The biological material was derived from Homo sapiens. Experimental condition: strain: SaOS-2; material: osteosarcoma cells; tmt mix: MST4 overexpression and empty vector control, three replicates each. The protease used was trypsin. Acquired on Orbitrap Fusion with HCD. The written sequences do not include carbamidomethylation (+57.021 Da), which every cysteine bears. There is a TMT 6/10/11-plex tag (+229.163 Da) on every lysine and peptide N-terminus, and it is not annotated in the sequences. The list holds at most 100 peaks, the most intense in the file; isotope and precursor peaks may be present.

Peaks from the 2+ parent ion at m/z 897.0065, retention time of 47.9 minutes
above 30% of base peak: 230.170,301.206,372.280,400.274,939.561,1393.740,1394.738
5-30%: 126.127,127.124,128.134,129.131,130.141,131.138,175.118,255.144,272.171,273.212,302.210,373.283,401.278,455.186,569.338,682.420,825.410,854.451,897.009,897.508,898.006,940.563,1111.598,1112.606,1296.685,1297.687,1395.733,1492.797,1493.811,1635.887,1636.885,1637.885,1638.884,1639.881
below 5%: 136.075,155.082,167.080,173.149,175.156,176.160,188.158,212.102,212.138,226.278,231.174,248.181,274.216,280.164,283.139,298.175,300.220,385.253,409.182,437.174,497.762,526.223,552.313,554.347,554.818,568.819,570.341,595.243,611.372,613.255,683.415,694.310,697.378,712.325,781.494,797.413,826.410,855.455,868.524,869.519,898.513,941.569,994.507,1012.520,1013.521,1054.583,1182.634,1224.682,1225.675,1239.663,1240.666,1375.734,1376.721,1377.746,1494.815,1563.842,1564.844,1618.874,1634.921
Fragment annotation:
175.12 → y1
272.17 → y2
385.25 → y3
569.34 → y5
682.42 → y6
781.49 → y7
868.52 → y8
939.56 → y9
1054.58 → y10
1182.63 → y12
1239.66 → y13
1296.69 → y14
1393.74 → y15
697.38 → y15++
1492.80 → y16
301.21 → b1
400.27 → b2
554.35 → b4
611.37 → b5
854.45 → b8
1012.52 → b10
1111.60 → b11
1224.68 → b12
1618.87 → b16
255.14 → y2-NH3
552.31 → y5-NH3
1375.73 → y15-H2O
1376.72 → y15-NH3
994.51 → b10-H2O
273.21 → a1
372.28 → a2
897.01 → parent++
155.08 → int. PG
212.10 → int. PGG
280.16 → int. LPS-H2O
283.14 → int. PGGA
298.18 → int. LPS
455.19 → int. PGGAGD
230.17 → cleaved tag
126.13 → tag reporter
127.12 → tag reporter
128.13 → tag reporter
129.13 → tag reporter
130.14 → tag reporter
131.14 → tag reporter
231.17 → cleaved tag 13C
274.22 → a1 13C
302.21 → b1 13C
373.28 → a2 13C
401.28 → b2 13C
570.34 → y5 13C
855.46 → b8 13C
897.51 → parent++ 13C
898.01 → parent++ 13C2
898.51 → parent++ 13C3
940.56 → y9 13C
941.57 → y9 13C2
1013.52 → b10 13C
1112.61 → b11 13C
1225.68 → b12 13C
1240.67 → y13 13C
1297.69 → y14 13C
1394.74 → y15 13C
1395.73 → y15 13C2
1493.81 → y16 13C
1494.82 → y16 13C2
Best hit: AVPGGAGDASVLPSLPR
ID confidence: high
Mods: only the fixed ones | Elemental formula: C76[13C]4H134N21[15N]O24 | Mass error: -3.4 ppm | Bond coverage: 14 of 16 | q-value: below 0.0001 | From protein: Regulator of microtubule dynamics protein 3 (RMDN3, Q96TC7) | Position in protein: 68-84 | Species: Homo sapiens | Observed mass: 1791.998 Da | Stretches of unproven order: A6-G7, P13-S14